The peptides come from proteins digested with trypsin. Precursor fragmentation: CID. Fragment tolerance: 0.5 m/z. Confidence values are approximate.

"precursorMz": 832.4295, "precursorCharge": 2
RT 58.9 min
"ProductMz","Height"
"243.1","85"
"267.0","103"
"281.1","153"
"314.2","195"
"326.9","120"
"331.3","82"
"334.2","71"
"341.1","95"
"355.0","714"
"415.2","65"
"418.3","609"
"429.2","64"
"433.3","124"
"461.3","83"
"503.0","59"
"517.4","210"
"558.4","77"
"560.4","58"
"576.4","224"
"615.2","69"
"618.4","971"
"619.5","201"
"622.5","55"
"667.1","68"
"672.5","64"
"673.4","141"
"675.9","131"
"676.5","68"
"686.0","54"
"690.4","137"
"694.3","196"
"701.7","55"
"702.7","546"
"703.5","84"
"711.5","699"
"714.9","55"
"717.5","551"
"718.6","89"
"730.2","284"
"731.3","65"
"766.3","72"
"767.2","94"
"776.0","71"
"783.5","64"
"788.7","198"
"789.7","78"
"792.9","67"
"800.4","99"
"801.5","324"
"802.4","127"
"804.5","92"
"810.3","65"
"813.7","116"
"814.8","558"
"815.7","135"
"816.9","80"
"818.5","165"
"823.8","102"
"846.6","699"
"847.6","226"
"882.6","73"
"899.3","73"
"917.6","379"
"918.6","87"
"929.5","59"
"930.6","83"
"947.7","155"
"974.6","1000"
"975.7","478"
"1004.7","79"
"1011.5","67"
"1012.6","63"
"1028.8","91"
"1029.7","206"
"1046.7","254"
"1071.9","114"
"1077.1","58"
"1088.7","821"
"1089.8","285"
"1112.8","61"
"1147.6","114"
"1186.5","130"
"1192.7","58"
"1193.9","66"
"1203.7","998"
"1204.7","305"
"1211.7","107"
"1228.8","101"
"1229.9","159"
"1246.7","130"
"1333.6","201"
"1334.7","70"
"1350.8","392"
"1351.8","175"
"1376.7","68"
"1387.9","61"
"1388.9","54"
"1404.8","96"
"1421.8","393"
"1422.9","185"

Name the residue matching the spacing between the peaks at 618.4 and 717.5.
Observed difference: 99.1. Matching residue: valine (V). Residue mass: 99.1.

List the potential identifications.
LEAFDNGAEVTVSALK (confidence 0.99)

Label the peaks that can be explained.
243.1 b2, 314.2 b3, 331.3 y3, 418.3 y4, 433.3 a4, 461.3 b4, 517.4 y5, 558.4 b5-H2O, 576.4 b5, 618.4 y6, 619.5 y6 iso1, 672.5 b6-H2O, 673.4 b6-NH3, 675.9 y13++, 690.4 b6, 711.5 y14++, 717.5 y7, 718.6 y7 iso1, 776.0 y15++, 800.4 b8-H2O, 818.5 b8, 846.6 y8, 847.6 y8 iso1, 917.6 y9, 918.6 y9 iso1, 929.5 b9-H2O, 974.6 y10, 975.7 y10 iso1, 1046.7 b10, 1088.7 y11, 1089.8 y11 iso1, 1147.6 b11, 1203.7 y12, 1204.7 y12 iso1, 1246.7 b12, 1333.6 b13, 1334.7 b13 iso1, 1350.8 y13, 1351.8 y13 iso1, 1376.7 a14, 1387.9 b14-NH3, 1388.9 b14-NH3 iso1, 1404.8 b14 or y14-NH3, 1421.8 y14, 1422.9 y14 iso1